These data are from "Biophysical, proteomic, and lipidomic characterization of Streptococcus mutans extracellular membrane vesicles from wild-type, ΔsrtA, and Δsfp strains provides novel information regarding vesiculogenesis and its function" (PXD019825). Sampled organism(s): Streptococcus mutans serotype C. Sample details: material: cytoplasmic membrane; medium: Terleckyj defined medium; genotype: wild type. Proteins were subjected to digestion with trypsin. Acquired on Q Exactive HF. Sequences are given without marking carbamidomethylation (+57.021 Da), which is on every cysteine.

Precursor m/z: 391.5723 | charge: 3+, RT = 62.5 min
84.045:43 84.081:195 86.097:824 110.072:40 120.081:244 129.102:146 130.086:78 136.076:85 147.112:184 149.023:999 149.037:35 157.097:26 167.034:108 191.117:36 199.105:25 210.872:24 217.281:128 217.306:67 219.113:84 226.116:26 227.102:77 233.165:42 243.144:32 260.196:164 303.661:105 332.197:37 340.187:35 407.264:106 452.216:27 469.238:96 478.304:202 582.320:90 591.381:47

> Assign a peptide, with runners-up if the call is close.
{"NKPELLAFIK": 0.99}

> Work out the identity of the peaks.
86.097 Imm-L/I, 120.081 Imm-F, 478.304 y4, 84.081 Imm-K-NH3, 147.112 y1, 260.196 y2, 129.102 y1-H2O, 407.264 y3, 469.238 b4, 582.320 b5, 219.113 int AF, 130.086 y1-NH3, 227.102 int PE, 591.381 y5, 84.045 Imm-E-H2O, 332.197 int LAF, 191.117 int AF-CO, 340.187 int PEL, 243.144 b2, 452.216 b4-NH3, 226.116 b2-NH3, 199.105 int PE-CO

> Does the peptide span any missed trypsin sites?
No.

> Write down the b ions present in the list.
b2, b4 and b5.

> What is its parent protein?
ATP phosphoribosyltransferase (hisG, Q8DTQ6), residues 192 to 201.

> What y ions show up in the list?
y1, y2, y3, y4 and y5.